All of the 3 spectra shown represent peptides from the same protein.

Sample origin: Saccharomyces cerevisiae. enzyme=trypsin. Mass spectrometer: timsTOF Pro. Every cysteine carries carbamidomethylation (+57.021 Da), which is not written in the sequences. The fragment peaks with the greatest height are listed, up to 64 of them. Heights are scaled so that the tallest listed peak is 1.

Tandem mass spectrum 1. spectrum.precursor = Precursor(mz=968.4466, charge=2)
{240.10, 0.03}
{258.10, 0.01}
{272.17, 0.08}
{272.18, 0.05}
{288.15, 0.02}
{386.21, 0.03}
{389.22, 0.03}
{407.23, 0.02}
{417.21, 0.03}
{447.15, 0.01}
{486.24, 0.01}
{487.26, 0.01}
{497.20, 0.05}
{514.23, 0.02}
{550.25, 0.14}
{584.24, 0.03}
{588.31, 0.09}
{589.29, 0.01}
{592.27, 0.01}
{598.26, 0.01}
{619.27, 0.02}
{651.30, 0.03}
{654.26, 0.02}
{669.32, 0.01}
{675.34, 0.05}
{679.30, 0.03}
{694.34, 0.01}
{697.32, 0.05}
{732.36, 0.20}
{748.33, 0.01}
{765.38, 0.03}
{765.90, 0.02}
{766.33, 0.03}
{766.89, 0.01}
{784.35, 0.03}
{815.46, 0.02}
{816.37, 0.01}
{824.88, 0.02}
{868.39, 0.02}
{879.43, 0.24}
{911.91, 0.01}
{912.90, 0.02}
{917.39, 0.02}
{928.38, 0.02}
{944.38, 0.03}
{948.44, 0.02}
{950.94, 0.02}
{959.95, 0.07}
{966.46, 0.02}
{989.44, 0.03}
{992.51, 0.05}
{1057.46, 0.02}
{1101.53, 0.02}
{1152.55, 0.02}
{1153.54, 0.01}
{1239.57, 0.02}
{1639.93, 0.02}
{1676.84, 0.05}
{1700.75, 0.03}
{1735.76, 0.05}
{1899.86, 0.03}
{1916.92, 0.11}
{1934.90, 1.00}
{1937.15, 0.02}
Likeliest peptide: LSSFDFSCIFGSTTNPR
Confidence: 0.99
What each peak is:
mz,ion
272.17,y2
288.15,b3
386.21,y3
417.21,b4-H2O
487.26,y4
497.20,internal SFDF
550.25,b5
588.31,y5
669.32,a6
675.34,y6
679.30,b6-H2O
697.32,b6
732.36,y7
766.33,b7-H2O
784.35,b7
816.37,y14-NH3^2
824.88,y14^2
868.39,y15^2
879.43,y8
911.91,y16^2
944.38,b8
959.95,precursor-NH3^2
992.51,y9
1057.46,b9
1152.55,y10
1239.57,y11
1735.76,y15

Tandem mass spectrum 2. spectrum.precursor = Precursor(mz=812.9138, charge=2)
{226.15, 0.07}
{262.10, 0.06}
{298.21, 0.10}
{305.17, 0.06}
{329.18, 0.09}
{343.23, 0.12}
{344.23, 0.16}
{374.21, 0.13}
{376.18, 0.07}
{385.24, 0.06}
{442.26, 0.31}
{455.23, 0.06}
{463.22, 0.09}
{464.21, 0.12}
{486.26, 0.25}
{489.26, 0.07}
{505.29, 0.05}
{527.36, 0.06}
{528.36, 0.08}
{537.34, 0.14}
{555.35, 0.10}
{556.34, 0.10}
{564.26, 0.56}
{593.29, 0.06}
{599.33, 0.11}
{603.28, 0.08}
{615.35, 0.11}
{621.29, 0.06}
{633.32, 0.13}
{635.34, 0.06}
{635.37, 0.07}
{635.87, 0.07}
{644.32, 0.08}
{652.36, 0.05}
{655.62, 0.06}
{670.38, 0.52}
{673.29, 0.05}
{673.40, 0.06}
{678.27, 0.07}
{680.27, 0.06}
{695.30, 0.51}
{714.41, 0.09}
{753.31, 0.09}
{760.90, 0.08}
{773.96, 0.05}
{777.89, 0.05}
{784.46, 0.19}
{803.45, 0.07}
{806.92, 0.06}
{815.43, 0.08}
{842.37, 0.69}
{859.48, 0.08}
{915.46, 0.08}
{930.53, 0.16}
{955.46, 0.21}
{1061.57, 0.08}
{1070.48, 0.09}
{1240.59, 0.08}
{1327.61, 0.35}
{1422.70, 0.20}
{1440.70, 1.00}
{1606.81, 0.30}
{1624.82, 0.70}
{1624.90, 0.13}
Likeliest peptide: AILSGLDIFMTNDSK
Confidence: 0.99
What each peak is:
mz,ion
298.21,b3
376.18,internal DIF
385.24,b4
442.26,b5
463.22,y4
537.34,b6-H2O
555.35,b6
564.26,y5
652.36,b7-H2O
670.38,b7
678.27,y6-NH3
695.30,y6
842.37,y7
930.53,b9
955.46,y8
1061.57,b10
1070.48,y9
1240.59,y11
1327.61,y12
1422.70,y13-H2O
1440.70,y13
1624.82,precursor

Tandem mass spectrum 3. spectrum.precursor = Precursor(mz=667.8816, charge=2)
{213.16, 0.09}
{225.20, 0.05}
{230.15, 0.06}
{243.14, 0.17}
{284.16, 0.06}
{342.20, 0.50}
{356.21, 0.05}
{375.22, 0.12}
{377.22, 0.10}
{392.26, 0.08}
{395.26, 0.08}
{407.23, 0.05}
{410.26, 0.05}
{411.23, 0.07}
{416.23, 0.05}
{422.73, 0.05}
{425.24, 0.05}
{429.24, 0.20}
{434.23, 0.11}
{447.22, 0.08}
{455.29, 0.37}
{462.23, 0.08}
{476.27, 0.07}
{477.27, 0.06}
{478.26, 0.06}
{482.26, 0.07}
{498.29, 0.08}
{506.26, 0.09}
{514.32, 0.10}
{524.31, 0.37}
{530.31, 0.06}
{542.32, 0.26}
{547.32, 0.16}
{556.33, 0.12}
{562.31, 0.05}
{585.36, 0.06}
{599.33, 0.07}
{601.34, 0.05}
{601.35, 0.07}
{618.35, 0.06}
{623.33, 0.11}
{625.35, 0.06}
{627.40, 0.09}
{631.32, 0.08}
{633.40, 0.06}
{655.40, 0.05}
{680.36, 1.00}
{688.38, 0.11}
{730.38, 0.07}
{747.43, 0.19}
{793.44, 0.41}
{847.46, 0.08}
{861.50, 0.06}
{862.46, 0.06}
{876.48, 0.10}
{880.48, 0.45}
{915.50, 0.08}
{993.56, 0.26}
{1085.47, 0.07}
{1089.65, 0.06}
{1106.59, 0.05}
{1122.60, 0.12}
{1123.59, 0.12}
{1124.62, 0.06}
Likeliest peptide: VLELSLGFTKLD
Confidence: 0.99
What each peak is:
mz,ion
213.16,b2
230.15,internal TK
243.14,internal LE
342.20,b3
375.22,y3
377.22,internal FTK
455.29,b4
476.27,y4
514.32,a5
524.31,b5-H2O
542.32,b5
601.35,b11^2
618.35,y11^2
623.33,y5
655.40,b6
680.36,y6
793.44,y7
862.46,y8-H2O
880.48,y8
993.56,y9
1122.60,y10

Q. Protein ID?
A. Protein MON2 (MON2, P48563).